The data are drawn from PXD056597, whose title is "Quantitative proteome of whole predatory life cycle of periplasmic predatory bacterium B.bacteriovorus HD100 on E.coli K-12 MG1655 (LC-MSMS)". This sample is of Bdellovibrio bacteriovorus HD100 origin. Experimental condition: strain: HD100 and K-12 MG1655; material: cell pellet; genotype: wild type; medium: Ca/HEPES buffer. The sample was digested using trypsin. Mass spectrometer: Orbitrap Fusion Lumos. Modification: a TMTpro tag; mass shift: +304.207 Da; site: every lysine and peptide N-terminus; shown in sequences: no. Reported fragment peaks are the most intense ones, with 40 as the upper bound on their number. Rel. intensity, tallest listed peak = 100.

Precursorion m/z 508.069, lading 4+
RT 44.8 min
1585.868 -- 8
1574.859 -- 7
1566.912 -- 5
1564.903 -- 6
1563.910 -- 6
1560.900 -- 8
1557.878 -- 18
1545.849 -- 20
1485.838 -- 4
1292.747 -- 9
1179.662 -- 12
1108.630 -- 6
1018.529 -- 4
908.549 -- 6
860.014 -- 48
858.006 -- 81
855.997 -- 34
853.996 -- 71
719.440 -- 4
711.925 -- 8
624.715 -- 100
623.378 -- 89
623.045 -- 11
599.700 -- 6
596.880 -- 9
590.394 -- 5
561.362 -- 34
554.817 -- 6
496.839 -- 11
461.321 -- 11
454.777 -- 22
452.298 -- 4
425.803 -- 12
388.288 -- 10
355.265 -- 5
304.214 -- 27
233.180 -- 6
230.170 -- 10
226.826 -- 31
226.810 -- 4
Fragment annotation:
304.214,y2 2+ +KR
908.549,y5 +ATE
454.777,y5 2+
1108.630,y7 +AE
554.817,y7 2+
1179.662,y8 +A
1292.747,y9 +L
425.803,b2 2+ +KL
461.321,b3 2+ +A
496.839,b4 2+ +A
561.362,b5 2+ +E
596.880,b6 2+ +A
711.925,b8 2+ +TE
590.394,y2-NH3
719.440,y3-NH3
Best match: KLAAEATEKR
Match confidence: firm, 99%
Runners-up: -
Mods: only the fixed ones
Elemental formula: C71[13C]21H160N18[15N]6O25
Calculated mass: 2028.2513 Da
Intensity explained: 24%
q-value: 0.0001
Taxon: Bdellovibrio bacteriovorus